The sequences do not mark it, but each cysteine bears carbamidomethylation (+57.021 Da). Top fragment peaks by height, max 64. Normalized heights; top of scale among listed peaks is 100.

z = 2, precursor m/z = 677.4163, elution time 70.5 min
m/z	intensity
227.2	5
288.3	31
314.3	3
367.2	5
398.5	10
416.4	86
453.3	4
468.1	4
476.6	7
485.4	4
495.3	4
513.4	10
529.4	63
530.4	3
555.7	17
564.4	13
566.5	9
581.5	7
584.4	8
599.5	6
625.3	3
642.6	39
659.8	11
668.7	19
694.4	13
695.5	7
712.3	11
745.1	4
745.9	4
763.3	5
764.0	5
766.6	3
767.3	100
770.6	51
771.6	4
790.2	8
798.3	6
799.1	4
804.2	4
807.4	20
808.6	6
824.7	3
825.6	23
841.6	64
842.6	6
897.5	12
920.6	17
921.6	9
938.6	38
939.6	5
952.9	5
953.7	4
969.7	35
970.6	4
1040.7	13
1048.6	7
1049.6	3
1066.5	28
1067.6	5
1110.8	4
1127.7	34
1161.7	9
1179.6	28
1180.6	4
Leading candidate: LLSAQAQLLQIR, 99%
Modifications: none
Elemental formula: C60H108N18O17
Calculated mass: 1352.8140 Da
Mass error: +3.0 ppm
Share of listed intensity explained: 63%
Cleavages seen: 9 of 11
Protein: Uncharacterized protein (GGE66_006771, A0A7W9ZZL8)
Position in protein: 142-153
Protein's organism: Rhizobium leguminosarum
Identified fragments:
227.2	b2
288.3	y2
314.3	b3
367.2	b4-H2O
416.4	y3
495.3	b5-H2O
513.4	b5
529.4	y4
530.4	y4+i
564.4	y10^2
566.5	b6-H2O
584.4	b6
642.6	y5
668.7	parent-H2O^2
694.4	b7-H2O
770.6	y6
771.6	y6+i
824.7	y7-NH3
825.6	b8
841.6	y7
842.6	y7+i
920.6	b9-H2O
938.6	b9
939.6	b9+i
969.7	y8
970.6	y8+i
1040.7	y9
1110.8	y10-NH3
1127.7	y10
1161.7	b11-H2O

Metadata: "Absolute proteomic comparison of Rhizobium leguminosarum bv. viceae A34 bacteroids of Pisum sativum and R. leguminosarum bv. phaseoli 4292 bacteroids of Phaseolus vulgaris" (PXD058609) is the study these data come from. Bacteroids purified from nodules, proteins acetone-precipitated, reduced, alkylated, digested with trypsin/Lys-C, spiked with Hi3 Phos B standard; nanoACQUITY UPLC 100 min gradient, LTQ-Orbitrap. The sample: material: root nodule bacteroids. Digestion was done with trypsin. Recorded with CID fragmentation (instrument: LTQ Orbitrap). The fragment scans are low resolution (about ±0.5 m/z).